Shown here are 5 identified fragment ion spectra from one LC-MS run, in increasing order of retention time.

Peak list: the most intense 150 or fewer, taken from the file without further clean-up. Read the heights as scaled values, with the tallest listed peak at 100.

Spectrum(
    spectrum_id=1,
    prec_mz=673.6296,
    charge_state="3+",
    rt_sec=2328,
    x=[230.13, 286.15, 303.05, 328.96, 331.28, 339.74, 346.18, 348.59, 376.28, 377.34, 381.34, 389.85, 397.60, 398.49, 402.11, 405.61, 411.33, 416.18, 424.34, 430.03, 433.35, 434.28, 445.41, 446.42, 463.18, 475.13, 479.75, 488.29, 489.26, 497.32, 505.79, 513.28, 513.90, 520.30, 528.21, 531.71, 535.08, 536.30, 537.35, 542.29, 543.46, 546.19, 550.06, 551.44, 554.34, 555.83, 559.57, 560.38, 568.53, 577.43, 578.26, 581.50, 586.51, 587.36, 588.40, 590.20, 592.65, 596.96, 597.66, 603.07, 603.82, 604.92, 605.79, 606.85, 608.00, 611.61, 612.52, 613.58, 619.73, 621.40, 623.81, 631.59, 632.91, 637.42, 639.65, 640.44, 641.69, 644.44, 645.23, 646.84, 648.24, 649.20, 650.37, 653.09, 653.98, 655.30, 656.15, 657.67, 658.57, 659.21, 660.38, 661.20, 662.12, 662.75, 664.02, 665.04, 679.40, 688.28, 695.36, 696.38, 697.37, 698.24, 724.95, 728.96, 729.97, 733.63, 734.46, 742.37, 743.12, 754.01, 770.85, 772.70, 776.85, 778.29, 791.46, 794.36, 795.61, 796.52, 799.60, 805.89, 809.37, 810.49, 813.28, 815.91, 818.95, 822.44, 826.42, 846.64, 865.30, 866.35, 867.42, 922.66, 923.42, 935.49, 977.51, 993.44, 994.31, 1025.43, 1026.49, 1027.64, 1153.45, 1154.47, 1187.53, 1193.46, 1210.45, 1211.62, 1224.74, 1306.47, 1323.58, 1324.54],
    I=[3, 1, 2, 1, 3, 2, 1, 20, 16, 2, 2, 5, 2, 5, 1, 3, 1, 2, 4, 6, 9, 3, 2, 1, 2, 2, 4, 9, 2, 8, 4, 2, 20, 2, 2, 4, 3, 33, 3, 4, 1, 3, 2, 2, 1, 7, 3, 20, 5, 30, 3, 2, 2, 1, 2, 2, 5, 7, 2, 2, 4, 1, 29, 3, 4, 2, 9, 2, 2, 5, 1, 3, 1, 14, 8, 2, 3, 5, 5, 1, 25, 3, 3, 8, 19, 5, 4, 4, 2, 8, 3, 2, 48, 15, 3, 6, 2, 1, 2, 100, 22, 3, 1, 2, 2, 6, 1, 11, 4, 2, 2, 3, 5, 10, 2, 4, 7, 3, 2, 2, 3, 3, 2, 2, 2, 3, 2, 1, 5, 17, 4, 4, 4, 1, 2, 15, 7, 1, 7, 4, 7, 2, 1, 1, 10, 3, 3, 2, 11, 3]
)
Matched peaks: 376.28 y1; 536.30 y2; 696.38 y3; 348.59 y3^2; 809.37 y4; 866.35 y5; 1026.49 y6; 513.90 y6^2; 621.40 y8^2; 778.29 b4; 865.30 b5; 433.35 b5^2; 993.44 b6; 497.32 b6^2; 1153.45 b7; 577.43 b7^2; 1210.45 b8; 605.79 b8^2; 1323.58 b9; 662.12 b9^2; 742.37 b10^2; 612.52 y8-18^2; 488.29 b6-18^2; 377.34 y1 isotope; 537.35 y2 isotope; 697.37 y3 isotope; 867.42 y5 isotope; 994.31 b6 isotope; 1027.64 y6 isotope; 1211.62 b8 isotope; 1324.54 b9 isotope
First choice: [+229.1629]-C[+57.0215]C[+57.0215]NNSQC[+57.0215]GIC[+57.0215]C[+57.0215]K[+229.1629]
Probability correct: 0.99
Not ruled out: -
From protein: Hepcidin (Hamp, Q9EQ21)
Position in protein: 71-82

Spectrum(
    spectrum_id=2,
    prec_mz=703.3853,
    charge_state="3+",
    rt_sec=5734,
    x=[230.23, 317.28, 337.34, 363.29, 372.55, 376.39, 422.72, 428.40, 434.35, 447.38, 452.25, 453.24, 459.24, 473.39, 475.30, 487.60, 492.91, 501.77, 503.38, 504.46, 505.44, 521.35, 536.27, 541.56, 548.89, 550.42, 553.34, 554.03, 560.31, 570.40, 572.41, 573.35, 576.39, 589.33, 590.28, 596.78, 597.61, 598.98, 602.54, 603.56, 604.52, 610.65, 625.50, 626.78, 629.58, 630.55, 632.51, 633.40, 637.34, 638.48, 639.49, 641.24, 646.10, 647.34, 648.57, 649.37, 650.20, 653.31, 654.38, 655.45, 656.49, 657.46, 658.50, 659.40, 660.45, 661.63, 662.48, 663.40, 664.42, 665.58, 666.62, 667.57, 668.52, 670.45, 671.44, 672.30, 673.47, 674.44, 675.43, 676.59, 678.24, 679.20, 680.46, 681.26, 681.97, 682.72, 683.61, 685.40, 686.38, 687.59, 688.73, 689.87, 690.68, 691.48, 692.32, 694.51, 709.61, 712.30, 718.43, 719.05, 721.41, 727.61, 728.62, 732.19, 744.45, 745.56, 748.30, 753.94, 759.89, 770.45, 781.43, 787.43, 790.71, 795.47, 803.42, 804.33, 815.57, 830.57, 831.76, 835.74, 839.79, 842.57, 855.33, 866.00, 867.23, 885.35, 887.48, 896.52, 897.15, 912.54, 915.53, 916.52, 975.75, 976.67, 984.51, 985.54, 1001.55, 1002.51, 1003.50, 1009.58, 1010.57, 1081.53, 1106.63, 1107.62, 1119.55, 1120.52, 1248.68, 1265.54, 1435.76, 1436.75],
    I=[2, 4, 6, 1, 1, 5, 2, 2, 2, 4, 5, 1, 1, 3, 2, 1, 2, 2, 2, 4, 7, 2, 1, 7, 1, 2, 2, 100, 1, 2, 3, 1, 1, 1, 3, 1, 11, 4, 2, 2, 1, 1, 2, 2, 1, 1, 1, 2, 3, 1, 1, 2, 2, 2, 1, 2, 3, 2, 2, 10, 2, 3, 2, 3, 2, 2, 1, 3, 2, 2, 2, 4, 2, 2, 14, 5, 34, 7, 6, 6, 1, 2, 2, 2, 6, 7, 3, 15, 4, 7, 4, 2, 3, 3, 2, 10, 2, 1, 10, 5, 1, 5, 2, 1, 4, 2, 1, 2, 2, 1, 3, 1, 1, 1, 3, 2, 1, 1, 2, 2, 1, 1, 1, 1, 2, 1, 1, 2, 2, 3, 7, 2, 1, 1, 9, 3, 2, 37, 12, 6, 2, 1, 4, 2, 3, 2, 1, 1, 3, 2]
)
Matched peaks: 376.39 y1; 447.38 y2; 673.47 y4; 744.45 y5; 912.54 y7; 1009.58 y8; 505.44 y8^2; 1106.63 y9; 554.03 y9^2; 597.61 y10^2; 896.52 y16^2; 317.28 b1; 655.45 b5; 915.53 b7; 1002.51 b8; 501.77 b8^2; 598.98 b10^2; 647.34 b11^2; 1435.76 b13; 984.51 b8-18; 718.43 b13^2 or y12-18^2; 656.49 b5 isotope; 674.44 y4 isotope; 745.56 y5 isotope; 916.52 b7 isotope; 985.54 b8-18 isotope; 1003.50 b8 isotope; 1010.57 y8 isotope; 1107.62 y9 isotope; 1436.75 b13 isotope
First choice: [+229.1629]-SPGPSPYSPPPAAPEAK[+229.1629]
Probability correct: 0.99
Not ruled out: -
From protein: Proline-rich protein 33 (Prr33, Q8C494)
Position in protein: 71-87

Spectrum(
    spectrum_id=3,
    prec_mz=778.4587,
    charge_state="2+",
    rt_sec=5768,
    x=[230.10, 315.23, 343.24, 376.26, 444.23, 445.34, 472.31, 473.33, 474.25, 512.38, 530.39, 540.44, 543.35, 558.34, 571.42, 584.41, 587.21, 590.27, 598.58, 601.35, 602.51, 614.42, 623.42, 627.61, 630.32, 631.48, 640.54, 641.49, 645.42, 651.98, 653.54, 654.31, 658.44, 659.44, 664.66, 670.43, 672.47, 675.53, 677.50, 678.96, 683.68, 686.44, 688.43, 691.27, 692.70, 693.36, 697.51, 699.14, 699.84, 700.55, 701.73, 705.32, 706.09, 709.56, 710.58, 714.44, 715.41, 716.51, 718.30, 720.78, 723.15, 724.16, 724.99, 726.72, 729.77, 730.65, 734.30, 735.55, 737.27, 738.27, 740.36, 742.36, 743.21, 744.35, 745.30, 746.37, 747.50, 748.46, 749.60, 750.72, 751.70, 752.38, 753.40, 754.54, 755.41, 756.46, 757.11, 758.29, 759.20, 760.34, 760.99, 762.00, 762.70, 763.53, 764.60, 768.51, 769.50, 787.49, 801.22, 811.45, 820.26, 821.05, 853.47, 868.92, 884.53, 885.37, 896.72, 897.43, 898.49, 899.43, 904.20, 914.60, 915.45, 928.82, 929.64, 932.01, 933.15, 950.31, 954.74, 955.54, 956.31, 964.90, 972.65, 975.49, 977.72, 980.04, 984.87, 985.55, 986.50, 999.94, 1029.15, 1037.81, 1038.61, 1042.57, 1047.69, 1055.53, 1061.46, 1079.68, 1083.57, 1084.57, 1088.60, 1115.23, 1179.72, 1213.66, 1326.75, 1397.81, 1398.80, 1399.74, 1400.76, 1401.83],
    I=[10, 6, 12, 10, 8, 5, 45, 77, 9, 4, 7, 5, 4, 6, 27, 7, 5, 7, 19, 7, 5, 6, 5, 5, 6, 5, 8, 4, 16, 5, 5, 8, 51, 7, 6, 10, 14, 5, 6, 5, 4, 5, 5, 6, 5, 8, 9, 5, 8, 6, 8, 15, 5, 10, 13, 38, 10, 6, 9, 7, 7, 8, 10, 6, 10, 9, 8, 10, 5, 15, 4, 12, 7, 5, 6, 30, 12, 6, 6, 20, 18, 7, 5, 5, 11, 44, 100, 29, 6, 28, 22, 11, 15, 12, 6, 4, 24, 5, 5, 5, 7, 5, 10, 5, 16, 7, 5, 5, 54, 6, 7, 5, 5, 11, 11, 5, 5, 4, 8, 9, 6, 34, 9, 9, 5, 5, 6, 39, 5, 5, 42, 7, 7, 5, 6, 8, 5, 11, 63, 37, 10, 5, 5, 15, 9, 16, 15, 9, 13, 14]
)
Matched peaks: 376.26 y1; 473.33 y2; 601.35 y3; 672.47 y4; 898.49 y6; 985.55 y7; 1084.57 y8; 1213.66 y9; 343.24 b1; 472.31 b2; 571.42 b3; 658.44 b4; 755.41 b5; 884.53 b6; 955.54 b7; 1083.57 b8; 584.41 y3-17; 315.23 a1; 444.23 a2; 543.35 a3; 630.32 a4; 769.50 precursor-18^2; 474.25 y2 isotope; 659.44 b4 isotope; 885.37 b6 isotope; 899.43 y6 isotope; 986.50 y7 isotope
First choice: [+229.1629]-LEVSPEAQPK[+229.1629]
Probability correct: 0.99
Not ruled out: -
From protein: Rab11 family-interacting protein 1 (Rab11fip1, E9Q8L9)
Position in protein: 538-547

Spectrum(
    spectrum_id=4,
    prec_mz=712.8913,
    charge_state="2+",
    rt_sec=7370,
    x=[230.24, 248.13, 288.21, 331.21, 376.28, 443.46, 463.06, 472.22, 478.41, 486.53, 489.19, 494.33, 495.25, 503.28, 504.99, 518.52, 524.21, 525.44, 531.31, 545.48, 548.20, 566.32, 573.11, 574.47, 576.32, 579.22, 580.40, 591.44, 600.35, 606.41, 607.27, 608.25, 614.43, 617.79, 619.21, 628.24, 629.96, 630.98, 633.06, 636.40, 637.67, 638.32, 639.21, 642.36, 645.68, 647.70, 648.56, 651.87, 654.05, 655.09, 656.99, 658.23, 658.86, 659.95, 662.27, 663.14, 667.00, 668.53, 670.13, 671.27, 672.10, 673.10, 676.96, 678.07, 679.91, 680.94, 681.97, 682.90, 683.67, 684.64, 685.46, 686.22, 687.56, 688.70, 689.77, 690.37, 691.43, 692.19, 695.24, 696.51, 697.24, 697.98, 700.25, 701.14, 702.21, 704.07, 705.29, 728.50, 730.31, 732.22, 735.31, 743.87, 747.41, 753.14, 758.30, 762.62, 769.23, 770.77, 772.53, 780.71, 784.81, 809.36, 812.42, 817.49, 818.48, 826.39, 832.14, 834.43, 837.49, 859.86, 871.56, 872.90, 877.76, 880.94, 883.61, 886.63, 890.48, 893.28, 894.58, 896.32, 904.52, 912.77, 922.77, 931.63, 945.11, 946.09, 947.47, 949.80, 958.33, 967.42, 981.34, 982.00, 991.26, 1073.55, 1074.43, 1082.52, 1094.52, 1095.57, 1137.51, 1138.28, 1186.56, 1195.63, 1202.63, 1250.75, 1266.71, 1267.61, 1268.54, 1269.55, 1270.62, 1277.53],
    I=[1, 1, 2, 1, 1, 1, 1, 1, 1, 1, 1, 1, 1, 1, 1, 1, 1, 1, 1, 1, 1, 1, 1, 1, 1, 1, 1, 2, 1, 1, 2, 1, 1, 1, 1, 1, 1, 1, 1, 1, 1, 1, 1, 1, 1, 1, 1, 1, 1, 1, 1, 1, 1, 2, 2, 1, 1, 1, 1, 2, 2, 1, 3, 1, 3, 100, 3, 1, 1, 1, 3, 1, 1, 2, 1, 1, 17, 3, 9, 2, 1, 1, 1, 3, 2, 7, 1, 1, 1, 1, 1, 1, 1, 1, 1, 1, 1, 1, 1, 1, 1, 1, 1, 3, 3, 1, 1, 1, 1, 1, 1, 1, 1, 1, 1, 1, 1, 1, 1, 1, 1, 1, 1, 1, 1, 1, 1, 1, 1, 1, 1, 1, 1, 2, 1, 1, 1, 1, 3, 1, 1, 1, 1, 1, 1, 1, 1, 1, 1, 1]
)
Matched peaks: 288.21 y2; 591.44 b3; 1137.51 b8; 817.49 y7-17; 704.07 precursor-18^2
First choice: [+229.1629]-TFLVGNM[+15.9949]EIR
Probability correct: 0.90
Not ruled out: -
From protein: Cartilage intermediate layer protein 1 (Cilp, Q66K08)
Position in protein: 728-737

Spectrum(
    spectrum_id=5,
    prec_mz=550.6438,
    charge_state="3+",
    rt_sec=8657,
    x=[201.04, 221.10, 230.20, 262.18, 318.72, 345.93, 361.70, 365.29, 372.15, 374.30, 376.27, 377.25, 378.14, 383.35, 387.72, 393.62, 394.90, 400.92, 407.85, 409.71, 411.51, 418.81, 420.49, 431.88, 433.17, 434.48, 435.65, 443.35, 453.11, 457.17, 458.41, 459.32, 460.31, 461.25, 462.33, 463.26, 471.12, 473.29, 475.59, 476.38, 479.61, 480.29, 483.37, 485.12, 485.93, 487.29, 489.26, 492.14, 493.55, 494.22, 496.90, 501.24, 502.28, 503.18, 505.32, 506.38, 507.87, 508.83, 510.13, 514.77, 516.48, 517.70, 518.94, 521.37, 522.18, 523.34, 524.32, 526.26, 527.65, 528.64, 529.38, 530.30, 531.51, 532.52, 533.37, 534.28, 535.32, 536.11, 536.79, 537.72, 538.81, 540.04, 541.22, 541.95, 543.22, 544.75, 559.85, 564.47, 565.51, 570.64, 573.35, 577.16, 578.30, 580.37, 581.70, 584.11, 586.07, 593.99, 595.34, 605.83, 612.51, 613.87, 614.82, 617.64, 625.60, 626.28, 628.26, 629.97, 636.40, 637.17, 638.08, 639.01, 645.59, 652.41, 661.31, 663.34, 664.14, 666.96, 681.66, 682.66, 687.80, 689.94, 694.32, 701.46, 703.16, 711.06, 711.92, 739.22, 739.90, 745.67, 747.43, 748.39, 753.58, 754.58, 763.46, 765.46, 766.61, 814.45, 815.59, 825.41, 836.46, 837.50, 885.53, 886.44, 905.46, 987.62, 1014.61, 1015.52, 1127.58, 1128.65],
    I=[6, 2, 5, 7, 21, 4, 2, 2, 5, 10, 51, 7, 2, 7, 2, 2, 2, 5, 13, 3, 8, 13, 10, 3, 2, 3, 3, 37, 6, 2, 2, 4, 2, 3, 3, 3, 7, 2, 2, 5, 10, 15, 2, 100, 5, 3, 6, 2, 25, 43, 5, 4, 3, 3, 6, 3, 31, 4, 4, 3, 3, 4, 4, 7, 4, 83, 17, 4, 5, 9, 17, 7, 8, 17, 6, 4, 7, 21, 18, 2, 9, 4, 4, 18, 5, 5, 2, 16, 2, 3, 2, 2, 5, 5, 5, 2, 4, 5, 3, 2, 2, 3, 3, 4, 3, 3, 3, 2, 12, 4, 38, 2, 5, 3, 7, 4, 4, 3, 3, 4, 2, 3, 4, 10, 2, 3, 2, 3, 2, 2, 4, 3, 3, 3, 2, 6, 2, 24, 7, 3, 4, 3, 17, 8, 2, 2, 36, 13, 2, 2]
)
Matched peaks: 376.27 y1; 523.34 y2; 636.40 y3; 318.72 y3^2; 765.46 y4; 836.46 y5; 418.81 y5^2; 701.46 b4; 814.45 b5; 407.85 b5^2; 885.53 b6; 443.35 b6^2; 1014.61 b7; 507.87 b7^2; 1127.58 b8; 564.47 b8^2; 638.08 b9^2; 377.25 y1 isotope; 524.32 y2 isotope; 766.61 y4 isotope; 815.59 b5 isotope; 837.50 y5 isotope; 886.44 b6 isotope; 1015.52 b7 isotope
First choice: [+229.1629]-LENDIAEIM[+15.9949]K[+229.1629]
Probability correct: 0.99
Not ruled out: -
From protein: CAP-Gly domain-containing linker protein 1 (Clip1, Q922J3)
Position in protein: 879-888

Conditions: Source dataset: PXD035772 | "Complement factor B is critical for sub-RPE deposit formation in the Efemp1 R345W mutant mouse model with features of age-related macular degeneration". The biological material was derived from Mus musculus. Proteolytic enzyme: trypsin. Spectra from Orbitrap Fusion Lumos, fragmentation method CID. Expect fragment mass errors of up to 0.5 m/z.